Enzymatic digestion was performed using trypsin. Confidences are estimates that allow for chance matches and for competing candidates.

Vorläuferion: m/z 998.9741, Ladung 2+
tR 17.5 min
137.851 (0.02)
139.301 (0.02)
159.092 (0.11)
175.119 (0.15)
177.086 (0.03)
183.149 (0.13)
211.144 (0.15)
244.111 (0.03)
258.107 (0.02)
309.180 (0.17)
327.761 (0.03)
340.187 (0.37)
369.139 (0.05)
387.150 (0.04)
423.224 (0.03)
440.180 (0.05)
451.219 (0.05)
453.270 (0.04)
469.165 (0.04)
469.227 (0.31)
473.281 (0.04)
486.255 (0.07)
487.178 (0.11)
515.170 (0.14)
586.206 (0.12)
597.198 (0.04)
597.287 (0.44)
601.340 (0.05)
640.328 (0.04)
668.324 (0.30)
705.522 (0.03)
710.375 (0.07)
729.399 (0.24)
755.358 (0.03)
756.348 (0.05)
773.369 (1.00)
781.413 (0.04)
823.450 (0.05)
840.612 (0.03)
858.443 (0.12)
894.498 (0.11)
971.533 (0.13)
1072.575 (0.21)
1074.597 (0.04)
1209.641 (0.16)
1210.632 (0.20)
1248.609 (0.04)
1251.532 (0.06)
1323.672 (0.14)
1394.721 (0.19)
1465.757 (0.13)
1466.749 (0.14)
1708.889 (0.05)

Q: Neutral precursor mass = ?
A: 1995.934 Da, found by subtracting 1.00728 from the m/z and multiplying the difference by 2.

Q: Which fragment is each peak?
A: 175.119 y1 +R | 473.281 y4 +NLA | 601.340 y5 +Q | 729.399 y7 +GA | 858.443 y8 +E | 971.533 y9 +L | 1072.575 y10 +T | 1209.641 y11 +H | 1323.672 y12 +N | 1394.721 y13 +A | 1465.757 y14 +A | 515.170 b4-NH3 | 586.206 b5-NH3 | 1251.532 b11-NH3 | 258.107 int(EGA) | 159.092 immonium W | 1466.749 y14 M+1

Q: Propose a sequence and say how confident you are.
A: QC[+57.0215]GWAANHTLEGAQNLAR
Confidence: secure
Alternatives: none found

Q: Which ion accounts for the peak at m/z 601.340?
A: The ion at m/z 601.340 is y5, corresponding to the last 5 residues (QNLAR), charge 1+.

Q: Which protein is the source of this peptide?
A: S-ribosylhomocysteine lyase (luxS, Q9ZMW8, Helicobacter pylori), residues 121 to 138.

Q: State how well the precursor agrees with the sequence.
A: The error is +0.2 ppm relative to the theoretical m/z of 998.9739.